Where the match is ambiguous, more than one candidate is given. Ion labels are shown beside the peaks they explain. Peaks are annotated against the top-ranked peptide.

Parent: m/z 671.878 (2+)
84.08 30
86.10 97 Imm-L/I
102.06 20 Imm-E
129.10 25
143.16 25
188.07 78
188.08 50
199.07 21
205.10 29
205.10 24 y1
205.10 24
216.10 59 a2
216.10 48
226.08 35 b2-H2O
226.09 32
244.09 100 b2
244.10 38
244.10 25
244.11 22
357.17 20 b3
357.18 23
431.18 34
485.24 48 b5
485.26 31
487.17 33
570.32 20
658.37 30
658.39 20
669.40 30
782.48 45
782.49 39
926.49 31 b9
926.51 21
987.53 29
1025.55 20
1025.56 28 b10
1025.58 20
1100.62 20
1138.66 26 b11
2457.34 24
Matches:
1. NEIGAIEKAVIW - 99%
PTMs: none
Theoretical neutral mass: 1341.7293 Da
Backbone bonds with an ion: 6 of 11
Neutral mass: 1341.741 Da
Residues whose order the peaks leave open: N1-E2, G4-A5, I6-A9

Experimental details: Material from Homo sapiens was analysed. Non-denaturing cell lysis, MHC class I immunoaffinity purification with pan-HLA class I antibody W6/32, acid elution of peptides, fractionation into 9 peptide pools per line; DDA on a SCIEX TripleTOF 5600+. Sample details: strain: LCL 721.220; material: B-lymphoblast cell line; genotype: HLA-B*44:02 with tapasin; extract: MHC class I immunoaffinity purified peptides, acid eluted; fraction: 7. Keep in mind that nobody digested this sample with a protease before measuring it. Instrument = TripleTOF 5600.